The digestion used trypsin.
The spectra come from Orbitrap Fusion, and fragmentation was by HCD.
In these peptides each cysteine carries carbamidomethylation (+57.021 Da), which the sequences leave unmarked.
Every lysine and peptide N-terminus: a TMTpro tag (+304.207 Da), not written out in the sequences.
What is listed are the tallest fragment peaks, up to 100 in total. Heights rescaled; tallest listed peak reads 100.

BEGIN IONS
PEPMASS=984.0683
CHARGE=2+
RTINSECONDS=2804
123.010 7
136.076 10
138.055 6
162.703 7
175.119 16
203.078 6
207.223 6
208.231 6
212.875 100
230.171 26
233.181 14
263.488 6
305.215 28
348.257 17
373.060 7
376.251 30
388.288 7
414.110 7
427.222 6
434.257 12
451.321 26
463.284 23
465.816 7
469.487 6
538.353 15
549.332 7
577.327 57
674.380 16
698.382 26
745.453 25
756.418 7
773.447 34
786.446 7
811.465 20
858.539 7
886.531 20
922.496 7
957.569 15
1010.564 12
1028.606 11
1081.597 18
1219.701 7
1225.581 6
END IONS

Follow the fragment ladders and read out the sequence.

The uncharged mass of the precursor at m/z 984.0683 (2+) is 1966.122 Da.

We read the y series from the C-terminus, starting from water plus a proton (19.018):
y1 451.321: +432.303 = K(+304.21)
y2 538.353: +87.032 = S
y3 698.382: +160.029 = C(+57.02)
y4 811.465: +113.083 = L/I
y6 1010.564: +199.099 = possibly A + Q (order not shown)
y7 1081.597: +71.033 = A
MH+ minus the last y ion: 885.53 = residues not identified by this step

b ions in order from the N-terminus, measured from a proton (1.007):
b1 376.251: +375.244 = A with the terminal +304.21
b2 463.284: +87.033 = S
b3 577.327: +114.043 = N
b4 674.380: +97.053 = P
b5 773.447: +99.067 = V
b6 886.531: +113.084 = L/I
b7 957.569: +71.038 = A
b8 1028.606: +71.037 = A

Between the cleavages of b 1028.606 and y 811.465, by the precursor mass: 128.07 = Q

The matched sequence, ASNPVIAAQLCSK, has a theoretical mass of 1966.117 Da. Note that the steps do not separate L from I.

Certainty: 99%
Peak identities: tag ion at 305.215; a1 at 348.257; b1 at 376.251; y1 at 451.321; b2 at 463.284; y2 at 538.353; a3 at 549.332; b3 at 577.327; b4 at 674.380; y3 at 698.382; a5 at 745.453; b5-NH3 at 756.418; b5 at 773.447; y4 at 811.465; a6 at 858.539; b6 at 886.531; y5-NH3 at 922.496; b7 at 957.569; y6 at 1010.564; b8 at 1028.606; y7 at 1081.597